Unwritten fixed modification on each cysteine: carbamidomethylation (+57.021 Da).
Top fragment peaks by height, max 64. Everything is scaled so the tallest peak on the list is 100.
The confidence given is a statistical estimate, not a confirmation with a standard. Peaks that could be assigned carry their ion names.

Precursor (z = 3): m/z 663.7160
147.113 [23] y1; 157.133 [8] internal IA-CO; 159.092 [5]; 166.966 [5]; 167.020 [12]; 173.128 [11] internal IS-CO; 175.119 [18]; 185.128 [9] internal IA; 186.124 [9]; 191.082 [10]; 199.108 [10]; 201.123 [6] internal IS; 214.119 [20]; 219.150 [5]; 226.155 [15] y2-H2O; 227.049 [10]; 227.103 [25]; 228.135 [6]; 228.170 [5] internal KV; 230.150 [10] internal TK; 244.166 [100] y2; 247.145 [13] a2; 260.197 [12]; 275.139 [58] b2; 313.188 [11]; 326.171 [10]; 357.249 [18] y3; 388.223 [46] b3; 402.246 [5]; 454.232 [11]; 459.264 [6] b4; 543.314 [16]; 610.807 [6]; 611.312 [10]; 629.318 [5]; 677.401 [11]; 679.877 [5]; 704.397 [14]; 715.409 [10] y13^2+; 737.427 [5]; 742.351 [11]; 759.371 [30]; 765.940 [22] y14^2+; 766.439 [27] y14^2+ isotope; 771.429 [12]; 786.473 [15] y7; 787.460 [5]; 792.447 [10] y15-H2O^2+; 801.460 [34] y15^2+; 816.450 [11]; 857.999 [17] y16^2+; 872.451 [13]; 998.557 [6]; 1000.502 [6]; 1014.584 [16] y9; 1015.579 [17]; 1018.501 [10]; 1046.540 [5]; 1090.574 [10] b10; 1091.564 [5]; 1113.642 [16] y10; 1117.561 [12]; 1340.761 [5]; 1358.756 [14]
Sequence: (fo)-FVIATSTKVDISDVKIPK
P(correct): 85%
PTMs: formylation on the N-terminus | Calculated monoisotopic mass: 1988.1194 Da | Backbone bonds with an ion: 11 of 17 | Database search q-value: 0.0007 | From protein: Large ribosomal subunit protein eL6 (Rpl6, P47911) | Residues: 201-218 | Organism: Mus musculus | Precursor neutral mass: 1988.126 Da

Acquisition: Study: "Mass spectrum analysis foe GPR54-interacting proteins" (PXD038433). The sample comes from Mus musculus. Experimental condition: strain: RAW264.7; material: macrophage cell line whole-cell lysate; time: 20 minutes; extract: anti-Gpr54 immunoprecipitation, on-bead tryptic digest. enzyme=trypsin. The instrument was Q Exactive, and the fragmentation method was HCD.